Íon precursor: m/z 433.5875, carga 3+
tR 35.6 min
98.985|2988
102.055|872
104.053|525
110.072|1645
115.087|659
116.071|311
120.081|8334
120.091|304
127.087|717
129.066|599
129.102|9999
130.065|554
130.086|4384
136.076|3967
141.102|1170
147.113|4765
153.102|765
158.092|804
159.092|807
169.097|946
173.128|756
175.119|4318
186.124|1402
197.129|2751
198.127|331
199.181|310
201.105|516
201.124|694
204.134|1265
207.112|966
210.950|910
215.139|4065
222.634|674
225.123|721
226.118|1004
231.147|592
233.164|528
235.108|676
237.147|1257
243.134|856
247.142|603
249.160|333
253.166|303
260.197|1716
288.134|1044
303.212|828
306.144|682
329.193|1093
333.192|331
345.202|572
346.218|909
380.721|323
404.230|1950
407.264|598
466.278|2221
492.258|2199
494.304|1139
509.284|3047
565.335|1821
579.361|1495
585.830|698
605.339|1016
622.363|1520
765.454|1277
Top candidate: K[Carbamidomethyl]YGKSLASFIK
Confidence: 60%
Other possibilities: KYGK[Carbamidomethyl]SLASFIK (confidence 10%); none of these (confidence 30%)
Same sequence; the site is what is uncertain.
Assignments for the leading candidate: 129.10: y1-H2O, 120.08: imm. F, 147.11: y1, 130.09: y1-NH3, 136.08: imm. Y, 565.34: y5, 260.20: y2, 765.45: y7, 204.13: y3++, 494.30: y4, 288.13: ASF-H2O internal, 306.14: ASF internal, 407.26: y3

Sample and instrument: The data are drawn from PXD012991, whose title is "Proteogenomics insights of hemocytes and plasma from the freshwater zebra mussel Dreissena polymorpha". The biological source of the sample is Dreissena polymorpha. The protease here was trypsin. Acquisition was done on Q Exactive.